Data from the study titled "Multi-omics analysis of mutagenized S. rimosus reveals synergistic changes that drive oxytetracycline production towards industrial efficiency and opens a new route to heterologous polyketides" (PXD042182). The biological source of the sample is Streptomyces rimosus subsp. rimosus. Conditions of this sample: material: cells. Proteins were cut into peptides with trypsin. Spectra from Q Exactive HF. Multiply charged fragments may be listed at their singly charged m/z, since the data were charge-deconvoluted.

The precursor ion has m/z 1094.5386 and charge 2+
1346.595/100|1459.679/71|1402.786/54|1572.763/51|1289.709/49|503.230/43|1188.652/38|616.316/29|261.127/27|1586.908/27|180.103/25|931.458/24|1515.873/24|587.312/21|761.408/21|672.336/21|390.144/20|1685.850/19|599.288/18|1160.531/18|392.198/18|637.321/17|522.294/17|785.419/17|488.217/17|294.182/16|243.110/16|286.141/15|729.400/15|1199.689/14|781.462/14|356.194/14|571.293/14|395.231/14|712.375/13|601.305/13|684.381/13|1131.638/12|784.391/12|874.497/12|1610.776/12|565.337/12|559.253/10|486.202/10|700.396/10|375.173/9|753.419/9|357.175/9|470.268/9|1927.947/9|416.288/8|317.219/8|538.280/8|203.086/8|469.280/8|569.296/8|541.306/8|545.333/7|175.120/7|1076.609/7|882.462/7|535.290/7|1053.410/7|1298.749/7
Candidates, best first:
- IM[Oxidation]NQLLLGENDFFDDIFK, probability 99%
Monoisotopic mass: 2187.0558 Da; Precursor mass error: +3.1 ppm; Intensity explained: 48%; Cleavages seen: 12 of 17; From protein: Multifunctional 2-oxoglutarate metabolism enzyme (kgd, A0ABY3YYC2); Residues: 390-407; Taxon: Streptomyces rimosus; Neutral mass: 2187.063 Da; Residues the ladder does not order: I1-M2, G8-E9, N10-D11, D15-I16, F17-K18
What each peak is:
  243.11 int. NQ
  261.13 b2
  294.18 y2
  356.19 int. NQL
  375.17 b3
  390.14 int. M[Oxidation]NQ
  469.28 int. NQLL
  486.20 b4-NH3
  503.23 b4
  522.29 y4
  599.29 b5-NH3
  616.32 b5
  637.32 y5
  712.38 b6-NH3
  729.40 b6
  784.39 y6
  931.46 y7
  1160.53 y9
  1346.60 y11
  1459.68 y12
  1572.76 y13
  1685.85 y14
  1927.95 y16